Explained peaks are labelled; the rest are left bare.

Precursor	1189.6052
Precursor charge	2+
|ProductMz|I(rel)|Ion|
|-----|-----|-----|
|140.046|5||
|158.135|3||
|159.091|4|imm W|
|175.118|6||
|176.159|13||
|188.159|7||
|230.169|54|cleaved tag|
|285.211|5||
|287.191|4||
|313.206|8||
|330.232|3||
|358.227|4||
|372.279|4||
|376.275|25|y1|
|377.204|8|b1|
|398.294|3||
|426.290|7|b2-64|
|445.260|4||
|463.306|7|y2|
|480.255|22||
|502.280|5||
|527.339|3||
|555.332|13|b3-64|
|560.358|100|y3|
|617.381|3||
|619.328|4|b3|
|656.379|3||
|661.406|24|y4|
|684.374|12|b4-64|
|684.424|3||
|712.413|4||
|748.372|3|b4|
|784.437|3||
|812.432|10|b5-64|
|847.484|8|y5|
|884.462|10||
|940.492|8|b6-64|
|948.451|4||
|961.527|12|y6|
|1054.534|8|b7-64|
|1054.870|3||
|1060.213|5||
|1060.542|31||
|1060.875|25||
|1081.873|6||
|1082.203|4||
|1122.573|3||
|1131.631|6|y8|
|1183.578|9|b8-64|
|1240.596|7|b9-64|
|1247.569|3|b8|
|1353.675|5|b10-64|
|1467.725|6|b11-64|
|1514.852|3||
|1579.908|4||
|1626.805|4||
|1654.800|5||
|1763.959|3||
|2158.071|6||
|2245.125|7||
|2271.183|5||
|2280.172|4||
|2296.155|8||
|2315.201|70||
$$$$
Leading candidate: (tmt)-M(ox)LEEQQNEGINWTPSK(tmt) (0.99)
Mods: a TMT 6/10/11-plex tag on the N-terminus, oxidation on M1 and a TMT 6/10/11-plex tag on K16 | Formula: C97[13C]8H166N24[15N]2O34S | Calculated monoisotopic mass: 2377.1990 Da | Neutral mass: 2377.196 Da

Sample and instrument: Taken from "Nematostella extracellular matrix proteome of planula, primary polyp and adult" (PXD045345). The sample material stems from Nematostella vectensis. Experimental condition: material: decellularized mesoglea (extracellular matrix). Digestion enzyme: trypsin. Which instrument? Q Exactive.